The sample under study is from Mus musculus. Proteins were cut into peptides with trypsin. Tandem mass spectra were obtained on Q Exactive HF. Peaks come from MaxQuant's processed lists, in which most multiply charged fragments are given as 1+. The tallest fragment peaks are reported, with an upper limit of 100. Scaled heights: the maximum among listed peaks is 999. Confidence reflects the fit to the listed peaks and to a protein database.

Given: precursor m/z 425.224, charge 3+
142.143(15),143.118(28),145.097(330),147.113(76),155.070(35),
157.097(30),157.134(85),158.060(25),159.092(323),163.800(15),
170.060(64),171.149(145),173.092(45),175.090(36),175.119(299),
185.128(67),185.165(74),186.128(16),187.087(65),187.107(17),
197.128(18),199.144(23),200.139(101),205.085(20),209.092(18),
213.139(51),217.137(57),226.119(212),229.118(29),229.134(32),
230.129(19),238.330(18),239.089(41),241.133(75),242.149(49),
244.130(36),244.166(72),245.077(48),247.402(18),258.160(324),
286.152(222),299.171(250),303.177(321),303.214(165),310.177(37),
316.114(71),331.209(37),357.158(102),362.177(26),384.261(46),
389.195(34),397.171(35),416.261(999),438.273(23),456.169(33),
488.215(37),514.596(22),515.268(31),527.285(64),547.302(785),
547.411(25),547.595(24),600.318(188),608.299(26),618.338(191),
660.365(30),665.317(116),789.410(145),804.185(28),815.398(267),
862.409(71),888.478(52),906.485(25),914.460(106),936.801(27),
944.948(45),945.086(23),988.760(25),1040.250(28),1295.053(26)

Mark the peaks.
175.119	y1
303.177	y2
416.261	y3
547.302	y4
618.338	y5
862.409	y7
185.128	b2
299.171	b3
527.285	b5
286.152	y2-NH3
157.134	a2
229.118	internal ID
242.149	internal LQ
245.077	internal DE
316.114	internal DEA

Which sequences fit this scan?
LANIDEAMLQR (firm)

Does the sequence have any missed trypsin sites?
No.

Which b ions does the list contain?
b2, b3 and b5.

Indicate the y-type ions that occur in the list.
y1, y2, y3, y4, y5 and y7.

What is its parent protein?
Arginine--tRNA ligase, cytoplasmic (Rars1, Q9D0I9), residues 547 to 557.